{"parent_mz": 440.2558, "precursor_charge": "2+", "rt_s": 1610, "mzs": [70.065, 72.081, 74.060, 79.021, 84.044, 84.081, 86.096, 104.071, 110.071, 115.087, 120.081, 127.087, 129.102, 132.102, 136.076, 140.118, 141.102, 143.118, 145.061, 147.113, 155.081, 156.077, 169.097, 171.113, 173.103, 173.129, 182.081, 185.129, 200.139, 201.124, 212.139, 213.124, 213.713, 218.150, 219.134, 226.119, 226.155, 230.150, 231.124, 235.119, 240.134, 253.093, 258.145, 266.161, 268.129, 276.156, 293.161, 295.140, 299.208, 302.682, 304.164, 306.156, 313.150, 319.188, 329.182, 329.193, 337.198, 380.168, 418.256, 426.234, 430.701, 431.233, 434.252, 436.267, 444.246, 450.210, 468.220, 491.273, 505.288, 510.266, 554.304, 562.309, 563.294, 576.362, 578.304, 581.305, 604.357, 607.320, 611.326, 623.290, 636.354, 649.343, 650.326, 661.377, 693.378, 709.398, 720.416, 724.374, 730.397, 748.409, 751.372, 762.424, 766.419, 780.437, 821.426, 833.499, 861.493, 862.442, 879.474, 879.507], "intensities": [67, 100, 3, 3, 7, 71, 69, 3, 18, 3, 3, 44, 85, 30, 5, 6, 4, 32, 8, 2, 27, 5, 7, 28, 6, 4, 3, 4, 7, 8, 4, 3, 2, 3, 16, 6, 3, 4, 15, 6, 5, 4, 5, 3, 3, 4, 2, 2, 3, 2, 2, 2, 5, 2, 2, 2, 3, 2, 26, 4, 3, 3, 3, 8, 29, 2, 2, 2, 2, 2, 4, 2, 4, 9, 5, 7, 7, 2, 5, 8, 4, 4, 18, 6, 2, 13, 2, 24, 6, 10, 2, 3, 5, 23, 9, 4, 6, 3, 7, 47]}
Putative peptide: VAKHPAGSL - 99%
Formula: C39H66N12O11 | Calculated monoisotopic mass: 878.4974 Da | Intensity explained: 64% | Backbone bonds with an ion: 7 of 8 | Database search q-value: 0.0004 | Measured neutral mass: 878.497 Da | Order taken from the database: P5-A6
Assignments: 132.102 (y1) | 219.134 (y2) | 276.156 (y3) | 444.246 (y5) | 581.305 (y6) | 709.398 (y7) | 780.437 (y8) | 171.113 (b2) | 299.208 (b3) | 436.267 (b4) | 604.357 (b6) | 302.682 (b6^2) | 661.377 (b7) | 748.409 (b8) | 201.124 (y2-H2O) | 258.145 (y3-H2O) | 329.182 (y4-H2O) | 426.234 (y5-H2O) | 563.294 (y6-H2O) | 762.424 (y8-H2O) | 418.256 (b4-H2O) | 730.397 (b8-H2O) | 143.118 (a2) | 576.362 (a6) | 720.416 (a8) | 879.507 (prec) | 141.102 (internal PA-CO) | 145.061 (internal GS) | 169.097 (internal PA) | 200.139 (internal AK) | 226.119 (internal PAG) | 235.119 (internal HP) | 266.161 (internal KH) | 306.156 (internal HPA) | 313.150 (internal PAGS) | 337.198 (internal AKH) | 434.252 (internal AKHP) | 70.065 (immonium P) | 72.081 (immonium V) | 84.081 (immonium K-NH3) | 86.096 (immonium L/I) | 110.071 (immonium H)

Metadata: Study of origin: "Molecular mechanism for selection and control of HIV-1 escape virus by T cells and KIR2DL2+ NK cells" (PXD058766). Species in the dataset: Homo sapiens and Human immunodeficiency virus 1. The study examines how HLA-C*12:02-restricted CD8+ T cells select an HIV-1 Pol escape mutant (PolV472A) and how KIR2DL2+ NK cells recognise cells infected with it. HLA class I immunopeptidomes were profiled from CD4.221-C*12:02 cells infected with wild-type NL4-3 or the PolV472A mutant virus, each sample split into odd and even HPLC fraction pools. The samples were not digested with a protease. The measurements were made on Q Exactive HF.